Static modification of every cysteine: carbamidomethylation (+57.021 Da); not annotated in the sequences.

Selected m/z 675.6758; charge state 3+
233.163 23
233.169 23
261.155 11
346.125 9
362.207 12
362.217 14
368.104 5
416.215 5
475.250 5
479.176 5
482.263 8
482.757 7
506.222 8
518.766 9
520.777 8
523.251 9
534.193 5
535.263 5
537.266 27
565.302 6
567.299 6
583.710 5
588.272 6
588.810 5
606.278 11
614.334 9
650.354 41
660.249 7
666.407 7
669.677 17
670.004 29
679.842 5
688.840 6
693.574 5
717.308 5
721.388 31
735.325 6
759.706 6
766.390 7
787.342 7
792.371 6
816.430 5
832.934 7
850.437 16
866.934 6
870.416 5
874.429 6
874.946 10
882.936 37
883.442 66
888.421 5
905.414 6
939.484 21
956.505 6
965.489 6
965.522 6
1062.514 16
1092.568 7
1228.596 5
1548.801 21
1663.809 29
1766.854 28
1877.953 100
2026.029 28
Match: FLTDEEKAQIEALGGFEK
Conf.: 0.99
Next best: none found
Modified residues: none
Precursor mass error: -2.3 ppm
Matched intensity: 65%
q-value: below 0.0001
Protein: VWA domain-containing protein (CCNA_02155, A0A0H3C952)
Organism: Caulobacter vibrioides
Neutral mass: 2024.006 Da
Stretches of unproven order: K7-Q9, G14-K18
What each peak is: 233.163 [a2]; 261.155 [b2]; 346.125 [TDE internal]; 362.207 [b3]; 482.263 [y9 2+]; 523.251 [b9-NH3 2+]; 537.266 [y5]; 588.272 [b5-H2O]; 606.278 [b5]; 650.354 [y6]; 669.677 [parent-H2O 3+]; 670.004 [parent-NH3 3+]; 717.308 [b6-H2O]; 721.388 [y7]; 735.325 [b6]; 766.390 [y14-NH3 2+]; 850.437 [y8]; 866.934 [b16-NH3 2+]; 874.429 [y16-NH3 2+]; 882.936 [y16 2+]; 883.442 [y16 2+ isotope]; 939.484 [y17 2+]; 1062.514 [b9]; 1548.801 [y14]; 1663.809 [y15]; 1877.953 [y17]

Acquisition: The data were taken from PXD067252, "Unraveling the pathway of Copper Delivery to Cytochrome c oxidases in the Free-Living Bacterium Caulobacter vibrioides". Derived from Caulobacter vibrioides NA1000. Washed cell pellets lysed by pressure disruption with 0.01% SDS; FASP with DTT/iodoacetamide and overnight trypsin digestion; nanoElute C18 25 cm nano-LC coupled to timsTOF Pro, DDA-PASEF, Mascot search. Sample details: strain: NA1000; material: whole cells. Cleaved with trypsin. Instrument of acquisition: timsTOF Pro.